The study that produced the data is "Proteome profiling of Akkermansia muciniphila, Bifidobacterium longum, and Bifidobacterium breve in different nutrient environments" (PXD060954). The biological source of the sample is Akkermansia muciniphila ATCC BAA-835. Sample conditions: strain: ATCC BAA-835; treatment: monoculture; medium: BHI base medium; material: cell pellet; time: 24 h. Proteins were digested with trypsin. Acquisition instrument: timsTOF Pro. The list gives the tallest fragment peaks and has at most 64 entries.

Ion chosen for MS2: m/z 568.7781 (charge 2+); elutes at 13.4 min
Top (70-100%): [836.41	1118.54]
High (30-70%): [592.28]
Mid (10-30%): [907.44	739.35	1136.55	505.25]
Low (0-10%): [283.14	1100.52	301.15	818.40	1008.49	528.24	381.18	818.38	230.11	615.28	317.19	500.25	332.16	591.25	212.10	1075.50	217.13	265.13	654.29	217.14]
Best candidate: QTAPFSGMAAR
Match confidence: 0.99
Mods: none; Formula: C48H77N15O15S; Calculated mass: 1135.5444 Da; Precursor error: -2.4 ppm; Bond coverage: 7 of 10; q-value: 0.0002; Organism: Akkermansia muciniphila; Order not fixed by the main ion series: G7-M8, A9-R11
Assigned peaks: 212.10 (b2-H2O); 230.11 (b2); 283.14 (b3-H2O); 301.15 (b3); 317.19 (y3); 332.16 (internal-PFS); 381.18 (b4-NH3); 505.25 (y5); 528.24 (b5-NH3); 591.25 (internal-PFSGMA); 592.28 (y6); 615.28 (b6-NH3); 739.35 (y7); 818.40 (y8-H2O); 836.41 (y8); 907.44 (y9); 1008.49 (y10); 1136.55 (parent)